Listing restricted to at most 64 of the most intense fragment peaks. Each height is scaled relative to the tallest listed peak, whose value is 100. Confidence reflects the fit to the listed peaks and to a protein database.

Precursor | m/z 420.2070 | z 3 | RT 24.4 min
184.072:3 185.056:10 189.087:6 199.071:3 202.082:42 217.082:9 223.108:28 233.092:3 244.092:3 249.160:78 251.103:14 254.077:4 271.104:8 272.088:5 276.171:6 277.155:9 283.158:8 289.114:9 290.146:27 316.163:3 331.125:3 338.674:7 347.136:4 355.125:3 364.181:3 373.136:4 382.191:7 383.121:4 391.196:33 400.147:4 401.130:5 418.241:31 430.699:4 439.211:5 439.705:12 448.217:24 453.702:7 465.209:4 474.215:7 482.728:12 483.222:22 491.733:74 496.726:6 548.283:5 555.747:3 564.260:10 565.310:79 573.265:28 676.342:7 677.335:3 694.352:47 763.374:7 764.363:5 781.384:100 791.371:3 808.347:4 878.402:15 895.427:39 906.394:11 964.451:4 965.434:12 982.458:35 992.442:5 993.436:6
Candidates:
#1 LYSNSEFKDR, 99%
Modifications: none; Calculated monoisotopic mass: 1257.5990 Da; Error: +0.2 ppm; Share of listed intensity explained: 88%; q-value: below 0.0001; Measured neutral mass: 1257.599 Da; Order not fixed by the main ion series: D9-R10
Peak labels:
184.072: int. SN-H2O
189.087: int. SE-CO
199.071: int. SE-H2O
202.082: int. SN
217.082: int. SE
223.108: int. YS-CO
233.092: int. YS-H2O
249.160: a2
251.103: int. YS
271.104: int. SNS-H2O
276.171: int. FK
277.155: b2
283.158: y4++
289.114: int. SNS
290.146: y2
331.125: int. NSE
338.674: y5-H2O++
382.191: y6-H2O++
391.196: y6++
418.241: y3
439.211: y7-H2O++
439.705: y7-NH3++
448.217: y7++
482.728: y8-H2O++
483.222: y8-NH3++
491.733: y8++
548.283: y4-NH3
564.260: y9-H2O++
565.310: y4
573.265: y9++
676.342: y5-H2O
694.352: y5
763.374: y6-H2O
764.363: y6-NH3
781.384: y6
878.402: y7-NH3
895.427: y7
964.451: y8-H2O
965.434: y8-NH3
982.458: y8

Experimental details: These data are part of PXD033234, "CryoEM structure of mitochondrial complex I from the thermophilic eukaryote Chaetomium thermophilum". The sample under study is from Thermochaetoides thermophila. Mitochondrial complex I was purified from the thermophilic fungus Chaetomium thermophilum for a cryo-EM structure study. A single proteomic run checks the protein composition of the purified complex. Proteins were digested with trypsin. Mass spectrometer Orbitrap Fusion Lumos, fragmentation HCD.